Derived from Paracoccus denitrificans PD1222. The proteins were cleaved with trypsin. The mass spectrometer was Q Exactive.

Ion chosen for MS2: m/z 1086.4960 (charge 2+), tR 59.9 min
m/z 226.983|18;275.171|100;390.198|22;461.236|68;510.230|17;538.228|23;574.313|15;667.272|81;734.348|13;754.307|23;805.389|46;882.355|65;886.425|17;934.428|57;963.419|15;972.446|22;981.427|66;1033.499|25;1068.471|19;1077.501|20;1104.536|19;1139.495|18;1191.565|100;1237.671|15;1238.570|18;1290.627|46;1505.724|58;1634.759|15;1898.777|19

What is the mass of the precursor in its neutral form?
With 1.00728 as the proton mass, (m/z − 1.00728) × 2 = 2170.977 Da.

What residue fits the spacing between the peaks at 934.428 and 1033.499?
The difference is 99.071, which corresponds to valine (V), residue mass 99.068.

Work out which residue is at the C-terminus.
K = lysine.

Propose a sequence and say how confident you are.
{"IDGDHESQVSAVEAC[+57.0215]IADGAK": "99%"}

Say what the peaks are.
y3 (275.17), y4 (390.20), y5 (461.24), a5 (510.23), b5 (538.23), y6 (574.31), b6 (667.27), y7 (734.35), b7 (754.31), y8 (805.39), b8 (882.36), y17++ (886.43), y9 (934.43), b9-H2O (963.42), y19++ (972.45), b9 (981.43), y10 (1033.50), b10 (1068.47), prec-H2O++ (1077.50), y11 (1104.54), b11 (1139.50), y12 (1191.57), b12 (1238.57), y13 (1290.63), y15 (1505.72), y16 (1634.76)

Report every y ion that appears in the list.
y3, y4, y5, y6, y7, y8, y9, y10, y11, y12, y13, y15, y16, y17 and y19.

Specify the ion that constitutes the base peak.
The ion at m/z 1191.565 is y12, corresponding to the last 12 residues (SAVEACIADGAK), charge 1+.